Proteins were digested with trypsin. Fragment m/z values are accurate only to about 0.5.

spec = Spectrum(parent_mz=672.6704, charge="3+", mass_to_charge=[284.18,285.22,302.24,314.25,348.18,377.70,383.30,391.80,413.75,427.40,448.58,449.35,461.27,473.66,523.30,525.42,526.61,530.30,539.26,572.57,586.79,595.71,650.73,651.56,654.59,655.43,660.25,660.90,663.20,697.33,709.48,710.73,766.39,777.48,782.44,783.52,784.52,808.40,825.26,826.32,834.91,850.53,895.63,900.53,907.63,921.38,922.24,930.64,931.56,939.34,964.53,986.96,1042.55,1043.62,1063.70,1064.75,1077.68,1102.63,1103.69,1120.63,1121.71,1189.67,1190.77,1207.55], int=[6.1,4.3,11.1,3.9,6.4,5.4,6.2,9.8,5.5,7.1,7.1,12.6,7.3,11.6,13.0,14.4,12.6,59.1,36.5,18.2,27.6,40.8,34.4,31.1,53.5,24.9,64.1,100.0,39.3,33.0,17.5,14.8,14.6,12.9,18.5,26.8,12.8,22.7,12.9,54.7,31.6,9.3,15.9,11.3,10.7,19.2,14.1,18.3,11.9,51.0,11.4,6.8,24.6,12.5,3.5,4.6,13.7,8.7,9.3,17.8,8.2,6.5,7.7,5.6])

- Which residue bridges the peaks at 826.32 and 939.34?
  The spacing of 113.02 matches leucine or isoleucine (L/I), whose residue mass is 113.08.

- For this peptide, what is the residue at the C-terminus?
  That is arginine (R).

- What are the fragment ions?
  348.18 (y2 +YR[+10.0083]); 449.35 (y3 +T); 697.33 (y5 +TM[+15.9949]); 826.32 (y6 +E); 413.75 (y6(2+)); 939.34 (y7 +I); 654.59 (y11(2+)); 523.30 (b5); 709.48 (b7 +GE); 766.39 (b8 +G); 964.53 (b10 +PT); 1077.68 (b11 +L); 539.26 (b11(2+)); 1190.77 (b12 +I); 595.71 (b12(2+)); 660.25 (b13(2+) +E); 834.91 (b16(2+) +TM[+15.9949]T); 808.40 (y6-H2O); 921.38 (y7-H2O); 530.30 (b11-H2O(2+)); 586.79 (b12-H2O(2+)); 907.63 (b17-H2O(2+)); 922.24 (y7-H2O isotope)

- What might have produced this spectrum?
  {"DR[+10.0083]AVAGEGPTLIETM[+15.9949]TYR[+10.0083]": "99%"}

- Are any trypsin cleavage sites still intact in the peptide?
  Missed cleavages: none.